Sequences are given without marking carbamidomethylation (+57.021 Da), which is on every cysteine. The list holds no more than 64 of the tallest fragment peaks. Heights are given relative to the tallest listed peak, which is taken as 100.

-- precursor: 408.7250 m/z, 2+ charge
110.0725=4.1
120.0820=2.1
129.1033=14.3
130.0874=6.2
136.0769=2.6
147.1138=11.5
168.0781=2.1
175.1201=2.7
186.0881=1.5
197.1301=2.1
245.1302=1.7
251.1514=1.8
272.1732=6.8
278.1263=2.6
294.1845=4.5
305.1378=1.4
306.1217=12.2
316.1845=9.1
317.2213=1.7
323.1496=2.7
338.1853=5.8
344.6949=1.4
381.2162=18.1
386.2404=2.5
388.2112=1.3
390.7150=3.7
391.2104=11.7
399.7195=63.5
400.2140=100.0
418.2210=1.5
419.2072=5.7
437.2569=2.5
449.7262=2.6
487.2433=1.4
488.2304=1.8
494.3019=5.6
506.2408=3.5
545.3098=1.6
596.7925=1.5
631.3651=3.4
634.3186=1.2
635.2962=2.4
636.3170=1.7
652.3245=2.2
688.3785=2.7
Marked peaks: immonium H (110.07), immonium F (120.08), y1-H2O (129.10), y1-NH3 (130.09), y1 (147.11), b2-H2O (168.08), b2 (186.09), internal HI (251.15), y2 (294.18), b3-H2O (305.14), b3-NH3 (306.12), y5++ (316.18), b3 (323.15), internal HIS (338.19), y6++ (344.69), y3 (381.22), precursor-H2O++ (399.72), precursor-NH3++ (400.21), b4-H2O (418.22), b4-NH3 (419.21), y4 (494.30), b5-NH3 (506.24), y5 (631.37), b6-H2O (652.32), y6 (688.38)
Proposed peptide: QGHISFK
Probability: 99%
Formula: C37H57N11O10
Precursor mass error: +7.9 ppm
Share of listed intensity explained: 84%
Backbone bonds with an ion: 6 of 6
Protein: Calpain-6 (CAPN6, Q9Y6Q1)
Organism: Homo sapiens
Stretches of unproven order: none

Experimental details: The sample comes from Homo sapiens. Enzyme used for proteolysis: trypsin. Which fragmentation method? HCD.